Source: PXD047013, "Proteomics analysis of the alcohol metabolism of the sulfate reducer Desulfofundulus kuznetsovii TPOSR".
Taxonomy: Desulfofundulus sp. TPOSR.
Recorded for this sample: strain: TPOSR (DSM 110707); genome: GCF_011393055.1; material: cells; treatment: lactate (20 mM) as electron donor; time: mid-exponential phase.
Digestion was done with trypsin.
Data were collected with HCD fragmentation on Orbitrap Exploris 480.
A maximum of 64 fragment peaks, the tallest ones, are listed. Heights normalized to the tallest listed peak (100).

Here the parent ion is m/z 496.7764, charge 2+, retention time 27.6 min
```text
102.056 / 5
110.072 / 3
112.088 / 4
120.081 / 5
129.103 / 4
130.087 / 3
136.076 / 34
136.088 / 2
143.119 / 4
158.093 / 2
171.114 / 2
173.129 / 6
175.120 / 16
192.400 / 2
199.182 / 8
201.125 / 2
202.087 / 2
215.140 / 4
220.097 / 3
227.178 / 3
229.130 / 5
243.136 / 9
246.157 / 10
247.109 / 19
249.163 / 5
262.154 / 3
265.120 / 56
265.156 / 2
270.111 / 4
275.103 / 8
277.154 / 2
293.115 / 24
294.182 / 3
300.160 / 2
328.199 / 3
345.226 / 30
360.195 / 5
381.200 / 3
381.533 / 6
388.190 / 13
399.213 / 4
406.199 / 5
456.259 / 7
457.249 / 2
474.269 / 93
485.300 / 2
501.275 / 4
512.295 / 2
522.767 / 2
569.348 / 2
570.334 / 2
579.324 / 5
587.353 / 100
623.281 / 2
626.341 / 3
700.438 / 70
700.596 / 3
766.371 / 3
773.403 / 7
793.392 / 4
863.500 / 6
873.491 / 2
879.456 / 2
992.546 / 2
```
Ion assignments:
102.056,a1
112.088,imm(R-NH3)
136.076,imm(Y)
143.119,int(VA-CO)
158.093,y1-NH3
171.114,int(VA)
175.120,y1
199.182,int(LL-CO)
215.140,int(LE-CO)
227.178,int(LL)
229.130,y2-NH3
243.136,int(LE)
246.157,y2
249.163,int(YL-CO)
265.120,a2
275.103,b2-H2O
277.154,int(YL)
293.115,b2
294.182,y5^2
328.199,y3-NH3
345.226,y3
388.190,b3-H2O
406.199,b3
456.259,y4-H2O
474.269,y4
501.275,b4-H2O
569.348,y5-H2O
587.353,y5
700.438,y6
863.500,y7
992.546,precursor
Putative peptide: EYLLEVAR, 99%
PTMs: none
Calculated mass: 991.5338 Da
Mass error: +4.4 ppm
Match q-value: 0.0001
From protein: Sensor_kinase_SpoOB-type, alpha-helical domain (SAMN02745219_01478, A0A1M6FIA0)
Location: 38-45
Residues whose order the peaks leave open: none